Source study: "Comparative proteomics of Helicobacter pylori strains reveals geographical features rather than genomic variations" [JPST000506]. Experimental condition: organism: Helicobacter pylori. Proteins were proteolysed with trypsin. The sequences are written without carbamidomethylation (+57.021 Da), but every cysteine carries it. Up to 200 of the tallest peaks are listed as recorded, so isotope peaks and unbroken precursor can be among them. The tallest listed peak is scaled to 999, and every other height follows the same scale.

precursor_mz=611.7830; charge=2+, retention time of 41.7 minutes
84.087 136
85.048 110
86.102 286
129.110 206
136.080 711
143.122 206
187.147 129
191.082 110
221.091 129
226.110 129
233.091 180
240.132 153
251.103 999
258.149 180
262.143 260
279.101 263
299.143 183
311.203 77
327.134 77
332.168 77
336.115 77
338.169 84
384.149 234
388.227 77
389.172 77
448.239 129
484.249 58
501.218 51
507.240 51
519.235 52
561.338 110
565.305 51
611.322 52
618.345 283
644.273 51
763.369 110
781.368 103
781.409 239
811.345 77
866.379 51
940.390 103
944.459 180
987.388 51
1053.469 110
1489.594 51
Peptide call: DYYYGLSVDK [confident]
Monoisotopic mass: 1221.5554 Da
Error: -3.2 ppm
Intensity explained: 41%
Backbone bonds with an ion: 6 of 9
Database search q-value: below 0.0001
Ion assignments: GLS-H2O internal at 240.132, a2 at 251.103, GLS internal at 258.149, y2 at 262.143, b2 at 279.101, y4 at 448.239, y5 at 561.338, y6 at 618.345, y7-H2O at 763.369, y7 at 781.409, y8 at 944.459